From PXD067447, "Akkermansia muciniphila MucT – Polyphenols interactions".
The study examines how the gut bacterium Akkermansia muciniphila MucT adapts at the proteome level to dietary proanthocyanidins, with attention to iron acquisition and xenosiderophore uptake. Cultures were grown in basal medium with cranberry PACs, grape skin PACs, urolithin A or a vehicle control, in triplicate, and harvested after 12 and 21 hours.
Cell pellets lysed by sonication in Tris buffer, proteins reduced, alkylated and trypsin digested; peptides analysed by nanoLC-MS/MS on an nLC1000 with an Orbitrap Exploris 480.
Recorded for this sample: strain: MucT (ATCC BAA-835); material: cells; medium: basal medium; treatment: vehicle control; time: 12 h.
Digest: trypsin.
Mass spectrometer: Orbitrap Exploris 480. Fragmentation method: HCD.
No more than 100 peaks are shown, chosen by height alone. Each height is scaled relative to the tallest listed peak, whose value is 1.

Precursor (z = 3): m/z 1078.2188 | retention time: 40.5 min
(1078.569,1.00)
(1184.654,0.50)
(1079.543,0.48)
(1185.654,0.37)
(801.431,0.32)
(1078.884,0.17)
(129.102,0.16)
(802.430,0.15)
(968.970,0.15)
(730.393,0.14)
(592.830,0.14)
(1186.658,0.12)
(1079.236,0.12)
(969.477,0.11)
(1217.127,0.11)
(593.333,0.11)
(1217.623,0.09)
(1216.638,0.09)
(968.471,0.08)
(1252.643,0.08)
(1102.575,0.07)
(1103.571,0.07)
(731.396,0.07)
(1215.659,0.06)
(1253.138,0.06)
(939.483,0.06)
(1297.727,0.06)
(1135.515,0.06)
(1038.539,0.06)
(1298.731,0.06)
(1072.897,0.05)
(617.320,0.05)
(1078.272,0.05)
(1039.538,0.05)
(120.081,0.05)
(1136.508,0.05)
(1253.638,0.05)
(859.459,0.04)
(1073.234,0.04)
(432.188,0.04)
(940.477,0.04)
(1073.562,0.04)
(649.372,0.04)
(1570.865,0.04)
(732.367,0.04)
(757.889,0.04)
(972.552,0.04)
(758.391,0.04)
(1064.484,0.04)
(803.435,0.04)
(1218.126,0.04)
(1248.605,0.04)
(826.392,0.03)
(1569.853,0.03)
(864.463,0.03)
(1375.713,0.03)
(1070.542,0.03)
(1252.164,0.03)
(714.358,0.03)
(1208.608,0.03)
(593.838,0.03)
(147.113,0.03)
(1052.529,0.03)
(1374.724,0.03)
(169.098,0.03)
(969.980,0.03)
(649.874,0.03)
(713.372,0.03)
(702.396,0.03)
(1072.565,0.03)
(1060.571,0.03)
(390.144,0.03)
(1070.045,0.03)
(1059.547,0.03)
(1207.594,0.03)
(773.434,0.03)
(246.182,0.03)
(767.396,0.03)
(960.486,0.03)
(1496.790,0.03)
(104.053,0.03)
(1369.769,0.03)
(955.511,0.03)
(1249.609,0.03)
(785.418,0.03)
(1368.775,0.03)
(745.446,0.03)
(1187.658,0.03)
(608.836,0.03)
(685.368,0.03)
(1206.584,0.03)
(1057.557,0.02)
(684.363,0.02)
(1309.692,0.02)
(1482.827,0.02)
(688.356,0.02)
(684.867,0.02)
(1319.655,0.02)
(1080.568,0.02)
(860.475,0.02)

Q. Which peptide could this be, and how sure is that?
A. KVTCNAIAPGFISTEMSNAIPDNLKEEIVK
Confidence in the match: probable

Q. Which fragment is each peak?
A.
1184.65: y10+
1185.65: y10+ isotope
801.43: b8+
129.10: y1-H2O+
802.43: b8+ isotope
968.97: b19++ isotope
730.39: b7+
592.83: y10++
1186.66: y10+ 2nd isotope
969.48: b19++ 2nd isotope
593.33: y10++ isotope
968.47: b19++
1102.58: b11+
1103.57: b11+ isotope
731.40: b7+ isotope
1215.66: b12+
120.08: imm F
649.37: y11++
1570.87: y14+ isotope
757.89: b15-H2O++
758.39: b15-H2O++ isotope
803.44: b8+ 2nd isotope
1569.85: y14+
593.84: y10++ 2nd isotope
147.11: y1+
169.10: int(AP)
969.98: b19++ 3rd isotope
649.87: y11++ isotope
713.37: b7-NH3+
702.40: a7+
390.14: int(TCNA)
773.43: a8+
246.18: y2+
104.05: imm M
1369.77: y12+ isotope
955.51: b10+
1368.78: y12+
745.45: y6+
1187.66: a12+
1482.83: y13+

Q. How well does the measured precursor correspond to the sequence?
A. Compared with the calculated m/z (1078.2246), the error amounts to -5.4 ppm.